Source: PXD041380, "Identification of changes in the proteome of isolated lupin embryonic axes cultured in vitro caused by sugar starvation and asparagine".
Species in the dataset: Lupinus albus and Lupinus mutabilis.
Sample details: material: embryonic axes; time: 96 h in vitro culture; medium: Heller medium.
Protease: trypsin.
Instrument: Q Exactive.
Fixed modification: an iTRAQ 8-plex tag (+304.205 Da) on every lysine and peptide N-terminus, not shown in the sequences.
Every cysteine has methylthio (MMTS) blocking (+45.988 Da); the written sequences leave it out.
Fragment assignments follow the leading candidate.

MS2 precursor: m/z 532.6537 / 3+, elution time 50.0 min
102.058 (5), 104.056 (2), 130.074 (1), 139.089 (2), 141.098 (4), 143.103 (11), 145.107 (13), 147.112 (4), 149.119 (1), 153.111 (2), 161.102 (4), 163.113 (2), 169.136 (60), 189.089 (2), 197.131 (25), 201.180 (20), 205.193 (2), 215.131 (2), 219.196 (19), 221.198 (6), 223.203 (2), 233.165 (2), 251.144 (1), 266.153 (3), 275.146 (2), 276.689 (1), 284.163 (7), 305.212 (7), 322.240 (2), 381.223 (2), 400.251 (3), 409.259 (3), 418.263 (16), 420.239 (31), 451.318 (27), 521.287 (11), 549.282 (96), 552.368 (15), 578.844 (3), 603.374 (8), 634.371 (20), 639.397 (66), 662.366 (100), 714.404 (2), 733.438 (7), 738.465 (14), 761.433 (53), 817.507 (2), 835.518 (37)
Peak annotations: 451.318: y1, 552.368: y2, 276.689: y2²⁺, 639.397: y3, 738.465: y4, 835.518: y5, 418.263: y5²⁺, 420.239: b1, 549.282: b2, 662.366: b3, 761.433: b4, 817.507: y5-H2O, 409.259: y5-H2O²⁺, 521.287: a2, 634.371: a3, 733.438: a4, 284.163: int(PVS), 305.212: whole tag
Peptide: DEIVPVSTK [very high, 99%]
Modifications: only the fixed ones
Molecular formula: C57[13C]14H122N16[15N]2O22
Calculated mass: 1594.9391 Da
Precursor error: +0.1 ppm
Observed mass: 1594.939 Da